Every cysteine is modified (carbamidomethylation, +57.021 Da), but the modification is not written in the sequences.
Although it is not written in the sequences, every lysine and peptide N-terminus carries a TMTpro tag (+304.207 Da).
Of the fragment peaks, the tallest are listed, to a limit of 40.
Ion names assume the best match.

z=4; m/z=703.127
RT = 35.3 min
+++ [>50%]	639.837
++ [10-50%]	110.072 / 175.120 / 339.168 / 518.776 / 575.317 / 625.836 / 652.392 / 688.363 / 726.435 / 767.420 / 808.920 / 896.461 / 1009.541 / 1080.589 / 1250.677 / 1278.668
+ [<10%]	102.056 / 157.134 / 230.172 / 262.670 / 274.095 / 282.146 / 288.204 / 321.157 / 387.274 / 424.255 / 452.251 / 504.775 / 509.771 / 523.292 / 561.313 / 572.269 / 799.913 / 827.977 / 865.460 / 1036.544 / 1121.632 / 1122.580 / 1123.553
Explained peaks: b9 2+ 639.837; b8 2+ 575.317; y6 652.392; y8 896.461; b7 2+ 518.776; Imm-H 110.072; b9 1278.668; y7 767.420; y9 1009.541; y10 1080.589; b13 2+ 808.920; internal PPSG 339.168; b10 2+ 688.363; a9 1250.677; y1 175.120; b13-H2O 2+ 799.913; Imm-E 102.056; internal PPS 282.146; internal PPSGLA 523.292; y3 387.274; b7 1036.544; b14 2+ 865.460; y2 288.204; b7-H2O 2+ 509.771; y4 2+ 262.670; internal PPSGL 452.251
Possible identities:
#1 RQESGSSLEPPSGLALEDGAHVLR - 0.99
Monoisotopic mass: 2808.4691 Da
Bonds covered: 14 of 23
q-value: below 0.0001
Species: Mus musculus
Precursor neutral mass: 2808.479 Da
Residues whose order the peaks leave open: R1-S7, P11-G13, G19-A20

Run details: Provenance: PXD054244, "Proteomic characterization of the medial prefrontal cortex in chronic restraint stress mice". The sample derives from Mus musculus. Sample conditions: material: medial prefrontal cortex. The proteins were cleaved with trypsin. The spectra were recorded on Orbitrap Fusion Lumos.